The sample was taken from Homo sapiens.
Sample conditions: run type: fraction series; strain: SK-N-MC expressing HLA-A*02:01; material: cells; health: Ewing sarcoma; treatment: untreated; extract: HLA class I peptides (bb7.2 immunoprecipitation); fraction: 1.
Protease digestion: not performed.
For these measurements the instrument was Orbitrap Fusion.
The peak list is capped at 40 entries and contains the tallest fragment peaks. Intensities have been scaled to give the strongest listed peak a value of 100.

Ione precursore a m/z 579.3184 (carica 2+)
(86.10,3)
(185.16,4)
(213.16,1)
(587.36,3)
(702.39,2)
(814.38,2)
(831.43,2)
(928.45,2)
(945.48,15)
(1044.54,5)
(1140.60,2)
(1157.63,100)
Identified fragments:
m/z 86.10: imm L/I
m/z 185.16: a(2)
m/z 213.16: b(2)
m/z 587.36: y(5)
m/z 702.39: y(6)
m/z 831.43: y(7)
m/z 928.45: y(8)-NH3
m/z 945.48: y(8)
m/z 1044.54: y(9)
m/z 1157.63: p
Assignment: IVNEDGRNKL
P(correct): 99%
Calculated mass: 1156.6200 Da | Precursor mass error: +1.9 ppm | Matched intensity: 97% | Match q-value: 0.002 | Protein: LON peptidase N-terminal domain and RING finger protein 1 (LONRF1, Q17RB8) | Location: 438-447 | Precursor neutral mass: 1156.622 Da